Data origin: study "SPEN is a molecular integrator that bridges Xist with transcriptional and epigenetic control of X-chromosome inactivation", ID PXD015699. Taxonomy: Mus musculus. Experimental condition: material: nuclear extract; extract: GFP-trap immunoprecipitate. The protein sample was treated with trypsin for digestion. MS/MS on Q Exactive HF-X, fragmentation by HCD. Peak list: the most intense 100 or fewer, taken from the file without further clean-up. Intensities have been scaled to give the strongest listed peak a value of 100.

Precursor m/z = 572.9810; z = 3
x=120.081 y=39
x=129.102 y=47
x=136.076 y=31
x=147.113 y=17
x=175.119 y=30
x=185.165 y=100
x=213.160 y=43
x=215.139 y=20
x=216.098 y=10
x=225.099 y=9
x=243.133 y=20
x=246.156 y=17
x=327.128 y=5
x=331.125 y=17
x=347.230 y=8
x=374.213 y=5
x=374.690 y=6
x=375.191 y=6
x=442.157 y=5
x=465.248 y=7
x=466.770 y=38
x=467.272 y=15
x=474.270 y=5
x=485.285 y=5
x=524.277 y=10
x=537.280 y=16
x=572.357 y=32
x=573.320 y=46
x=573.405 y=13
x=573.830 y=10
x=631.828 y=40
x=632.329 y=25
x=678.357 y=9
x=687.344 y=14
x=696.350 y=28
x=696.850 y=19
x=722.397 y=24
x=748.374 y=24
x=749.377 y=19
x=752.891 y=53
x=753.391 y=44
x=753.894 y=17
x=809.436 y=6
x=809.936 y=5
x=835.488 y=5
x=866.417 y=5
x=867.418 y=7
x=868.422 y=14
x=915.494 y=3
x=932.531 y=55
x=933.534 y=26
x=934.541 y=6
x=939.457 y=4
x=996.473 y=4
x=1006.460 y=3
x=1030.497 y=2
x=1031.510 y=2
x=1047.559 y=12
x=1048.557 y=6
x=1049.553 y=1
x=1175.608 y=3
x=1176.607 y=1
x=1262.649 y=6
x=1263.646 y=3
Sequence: VILESQDPLGKYQAR
Assignment confidence: 99%
Modified residues: none; Elemental formula: C76H125N21O24; Precursor mass error: +0.3 ppm; Matched intensity: 68%; Bonds covered: 12 of 14; From protein: tRNA pseudouridine synthase-like 1 (Pusl1, A2ADA5); Location: 256-270; Species: Mus musculus
Fragment ions: y1 +R (175.119); y2 +A (246.156); y3 +Q (374.213); y4 +Y (537.280); y6 +GK (722.397); y8 +PL (932.531); y8 2+ (466.770); y9 +D (1047.559); y9 2+ (524.277); y10 +Q (1175.608); y11 +S (1262.649); y11 2+ (631.828); y12 2+ +E (696.350); y13 2+ +L (752.891); y14 2+ +I (809.436); b2 +VI (213.160); y12-H2O 2+ (687.344); a2 (185.165); int. LE-CO (215.139); int. SQ (216.098); int. LE (243.133); int. SQD (331.125); imm Y (136.076); y8 2+ M+1 (467.272); y11 2+ M+1 (632.329); y12 2+ M+1 (696.850); y13 2+ M+1 (753.391); y13 2+ M+2 (753.894); y14 2+ M+1 (809.936); y8 M+1 (933.534); y8 M+2 (934.541); y9 M+1 (1048.557); y9 M+2 (1049.553); y10 M+1 (1176.607); y11 M+1 (1263.646)